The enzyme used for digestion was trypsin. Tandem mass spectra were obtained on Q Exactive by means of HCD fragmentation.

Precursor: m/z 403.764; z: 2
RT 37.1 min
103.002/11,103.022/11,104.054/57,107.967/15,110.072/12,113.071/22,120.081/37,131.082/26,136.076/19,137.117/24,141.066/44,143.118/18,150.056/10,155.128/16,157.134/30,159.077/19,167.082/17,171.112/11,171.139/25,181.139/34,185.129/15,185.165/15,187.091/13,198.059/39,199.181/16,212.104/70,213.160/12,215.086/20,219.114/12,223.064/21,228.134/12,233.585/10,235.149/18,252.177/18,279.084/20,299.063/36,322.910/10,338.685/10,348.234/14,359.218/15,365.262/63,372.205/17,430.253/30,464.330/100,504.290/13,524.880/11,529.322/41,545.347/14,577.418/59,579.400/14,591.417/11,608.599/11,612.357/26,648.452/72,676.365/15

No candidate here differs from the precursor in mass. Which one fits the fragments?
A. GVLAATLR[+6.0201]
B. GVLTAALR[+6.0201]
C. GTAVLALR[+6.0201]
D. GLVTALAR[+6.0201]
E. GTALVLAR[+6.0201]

It's E: GTALVLAR[+6.0201].

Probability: 0.99
Annotated peaks: 131.082 a2, 141.066 b2-H2O, 159.077 b2, 181.139 y1, 212.104 b3-H2O, 235.149 y2-NH3, 252.177 y2, 348.234 y3-NH3, 365.262 y3, 464.330 y4, 577.418 y5, 648.452 y6